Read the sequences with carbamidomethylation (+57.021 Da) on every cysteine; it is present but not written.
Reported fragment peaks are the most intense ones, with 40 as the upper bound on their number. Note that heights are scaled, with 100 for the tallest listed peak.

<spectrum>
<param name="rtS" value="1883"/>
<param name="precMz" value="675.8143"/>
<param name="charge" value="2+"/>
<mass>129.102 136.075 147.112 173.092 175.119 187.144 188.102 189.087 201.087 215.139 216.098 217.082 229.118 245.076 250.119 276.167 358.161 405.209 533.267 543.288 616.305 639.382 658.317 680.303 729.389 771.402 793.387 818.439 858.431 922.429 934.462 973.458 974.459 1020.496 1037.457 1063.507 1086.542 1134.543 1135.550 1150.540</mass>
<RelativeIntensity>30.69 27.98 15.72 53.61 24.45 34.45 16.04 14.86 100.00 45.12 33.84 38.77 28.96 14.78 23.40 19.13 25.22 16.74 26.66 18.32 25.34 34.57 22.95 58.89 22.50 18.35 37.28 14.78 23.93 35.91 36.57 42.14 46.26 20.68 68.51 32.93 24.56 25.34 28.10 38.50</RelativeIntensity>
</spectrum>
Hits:
- AELDEIM[+15.9949]QETR	99%
Molecular formula: C54H91N15O23S
Monoisotopic mass: 1349.6133 Da
Mass error: +0.6 ppm
Share of listed intensity explained: 54%
Peak assignments: [(201.09, "b2"), (1037.46, "y8"), (680.30, "y5"), (173.09, "a2"), (974.46, "y8-CH4SO M+1"), (973.46, "y8-CH4SO"), (1150.54, "y9"), (793.39, "y6"), (922.43, "y7"), (533.27, "y4"), (616.31, "y5-CH4SO"), (358.16, "int ELD"), (1086.54, "y9-CH4SO"), (175.12, "y1"), (858.43, "y7-CH4SO"), (729.39, "y6-CH4SO"), (276.17, "y2"), (405.21, "y3")]

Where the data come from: The biological source of the sample is Prevotella intermedia ATCC 25611 = DSM 20706. Proteins were digested with trypsin. Spectrometer: Orbitrap Fusion Lumos.